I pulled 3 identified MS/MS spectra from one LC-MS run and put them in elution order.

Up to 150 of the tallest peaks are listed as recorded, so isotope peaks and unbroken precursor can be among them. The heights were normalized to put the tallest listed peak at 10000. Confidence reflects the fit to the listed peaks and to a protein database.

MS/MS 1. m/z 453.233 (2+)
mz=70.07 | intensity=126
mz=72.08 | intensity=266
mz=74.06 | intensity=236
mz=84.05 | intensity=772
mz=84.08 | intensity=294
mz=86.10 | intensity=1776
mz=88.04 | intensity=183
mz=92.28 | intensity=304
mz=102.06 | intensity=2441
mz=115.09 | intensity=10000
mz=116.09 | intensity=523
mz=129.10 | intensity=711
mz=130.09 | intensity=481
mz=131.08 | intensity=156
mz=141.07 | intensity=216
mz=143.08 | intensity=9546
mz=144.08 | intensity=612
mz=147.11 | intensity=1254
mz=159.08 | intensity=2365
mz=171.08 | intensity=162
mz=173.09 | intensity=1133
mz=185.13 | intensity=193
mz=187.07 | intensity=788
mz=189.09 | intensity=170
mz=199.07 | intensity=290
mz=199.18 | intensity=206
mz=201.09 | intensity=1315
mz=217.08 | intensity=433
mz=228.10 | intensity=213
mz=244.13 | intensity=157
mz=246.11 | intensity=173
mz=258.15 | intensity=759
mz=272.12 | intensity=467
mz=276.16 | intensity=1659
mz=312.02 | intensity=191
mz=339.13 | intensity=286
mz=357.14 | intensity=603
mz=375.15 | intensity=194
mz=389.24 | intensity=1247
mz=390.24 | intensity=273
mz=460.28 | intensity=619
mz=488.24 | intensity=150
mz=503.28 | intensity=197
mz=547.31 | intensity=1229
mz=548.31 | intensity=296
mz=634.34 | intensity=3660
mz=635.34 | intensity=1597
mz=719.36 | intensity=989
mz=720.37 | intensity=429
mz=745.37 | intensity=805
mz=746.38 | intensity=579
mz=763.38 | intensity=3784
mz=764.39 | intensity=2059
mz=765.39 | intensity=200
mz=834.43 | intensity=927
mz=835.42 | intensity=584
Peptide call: AAESSALEK, 0.99
Interpreted peaks:
84.05	immonium E-H2O
84.08	immonium K-NH3
86.10	immonium L/I
102.06	immonium E
115.09	a2
116.09	a2 isotope
129.10	y1-H2O
130.09	y1-NH3
131.08	int SA-CO
141.07	int SA-H2O
143.08	b2
144.08	b2 isotope
147.11	y1
159.08	int SA
173.09	int AE-CO
185.13	int AL
189.09	int ES-CO
199.07	int ES-H2O
201.09	int AE
217.08	int ES
228.10	int SSA-H2O
244.13	a3
246.11	int SSA
258.15	y2-H2O
272.12	b3
276.16	y2
375.15	int AESS
389.24	y3
390.24	y3 isotope
460.28	y4
547.31	y5
548.31	y5 isotope
634.34	y6
635.34	y6 isotope
745.37	y7-H2O
746.38	y7-H2O isotope
763.38	y7
764.39	y7 isotope
765.39	y7 2nd isotope
834.43	y8

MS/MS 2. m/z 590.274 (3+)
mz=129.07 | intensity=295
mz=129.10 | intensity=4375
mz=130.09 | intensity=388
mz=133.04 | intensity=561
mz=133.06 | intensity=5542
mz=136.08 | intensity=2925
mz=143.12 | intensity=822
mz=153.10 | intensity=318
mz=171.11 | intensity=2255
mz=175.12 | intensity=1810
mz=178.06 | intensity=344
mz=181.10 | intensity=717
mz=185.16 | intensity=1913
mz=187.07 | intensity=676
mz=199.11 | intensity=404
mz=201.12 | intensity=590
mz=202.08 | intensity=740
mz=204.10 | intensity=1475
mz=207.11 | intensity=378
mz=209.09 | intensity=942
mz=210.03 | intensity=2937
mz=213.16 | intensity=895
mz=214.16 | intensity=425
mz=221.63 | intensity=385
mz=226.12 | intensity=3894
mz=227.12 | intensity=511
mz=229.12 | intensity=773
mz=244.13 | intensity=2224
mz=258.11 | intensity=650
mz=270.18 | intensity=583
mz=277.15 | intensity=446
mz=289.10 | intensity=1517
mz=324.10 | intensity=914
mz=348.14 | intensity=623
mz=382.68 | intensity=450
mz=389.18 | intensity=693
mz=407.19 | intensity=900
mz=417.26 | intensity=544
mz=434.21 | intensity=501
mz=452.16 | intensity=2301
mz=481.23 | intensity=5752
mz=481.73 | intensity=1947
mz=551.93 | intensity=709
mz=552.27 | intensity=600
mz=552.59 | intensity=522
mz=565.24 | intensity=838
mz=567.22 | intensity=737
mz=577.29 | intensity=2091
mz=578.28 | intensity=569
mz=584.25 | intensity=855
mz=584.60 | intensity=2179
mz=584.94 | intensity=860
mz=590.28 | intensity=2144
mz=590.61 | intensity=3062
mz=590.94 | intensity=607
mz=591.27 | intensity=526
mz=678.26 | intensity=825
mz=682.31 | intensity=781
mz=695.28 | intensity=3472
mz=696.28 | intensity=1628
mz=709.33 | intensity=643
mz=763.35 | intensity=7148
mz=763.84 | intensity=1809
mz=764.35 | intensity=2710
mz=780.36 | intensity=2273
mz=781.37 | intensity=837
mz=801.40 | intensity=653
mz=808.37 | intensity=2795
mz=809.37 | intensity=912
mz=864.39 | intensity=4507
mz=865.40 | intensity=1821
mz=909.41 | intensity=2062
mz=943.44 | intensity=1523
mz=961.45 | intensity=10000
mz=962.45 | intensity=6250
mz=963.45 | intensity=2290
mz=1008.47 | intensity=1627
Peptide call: DKYC[Carbamidomethyl]QLPTGEC[Carbamidomethyl]NKR, 0.99
Interpreted peaks:
133.04	immonium C(cam)
136.08	immonium Y
171.11	int PT-CO
175.12	y1
181.10	int PT-H2O
187.07	int GE
199.11	int PT
204.10	b3²⁺
226.12	b2-H2O
227.12	b2-H2O isotope
244.13	b2
289.10	int C[Carbamidomethyl]Q
324.10	int YC[Carbamidomethyl]
348.14	b5²⁺
389.18	b3-H2O
407.19	b3
417.26	y3
452.16	int YC[Carbamidomethyl]Q
481.23	y8²⁺
481.73	y8²⁺ isotope
551.93	y13³⁺
552.27	y13³⁺ isotope
552.59	y13³⁺ 2nd isotope
565.24	int YC[Carbamidomethyl]QL
567.22	b4
577.29	y4
584.60	p-NH3³⁺
584.94	p-NH3³⁺ isotope
590.28	p³⁺
590.61	p³⁺ isotope
678.26	b5-NH3
695.28	b5
696.28	b5 isotope
763.35	y6
764.35	y6 isotope
808.37	b6
809.37	b6 isotope
864.39	y7
865.40	y7 isotope
943.44	y8-H2O
961.45	y8
962.45	y8 isotope
963.45	y8 2nd isotope

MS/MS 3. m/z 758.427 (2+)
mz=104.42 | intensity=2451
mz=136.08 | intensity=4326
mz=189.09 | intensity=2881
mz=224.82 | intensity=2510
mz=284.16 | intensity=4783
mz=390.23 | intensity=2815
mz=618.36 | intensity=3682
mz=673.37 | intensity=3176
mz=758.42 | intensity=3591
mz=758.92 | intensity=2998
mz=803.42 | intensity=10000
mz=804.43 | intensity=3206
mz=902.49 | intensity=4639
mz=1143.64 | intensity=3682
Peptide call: STIAQLVGQLDDKK, 0.90
Interpreted peaks:
189.09	b2
284.16	b3-H2O
390.23	y3
758.42	p²⁺
758.92	p²⁺ isotope
803.42	y7
804.43	y7 isotope
902.49	y8
1143.64	y10

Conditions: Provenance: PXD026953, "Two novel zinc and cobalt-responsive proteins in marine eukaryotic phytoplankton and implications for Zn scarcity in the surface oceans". Conditions of this sample: organism: Thalassiosira pseudonana; strain: CCMP1335; material: whole cells; treatment: zinc added (no cobalt); time: log phase; medium: EDTA-buffered trace metal seawater medium. The peptides come from proteins digested with trypsin. Instrument used: Q Exactive.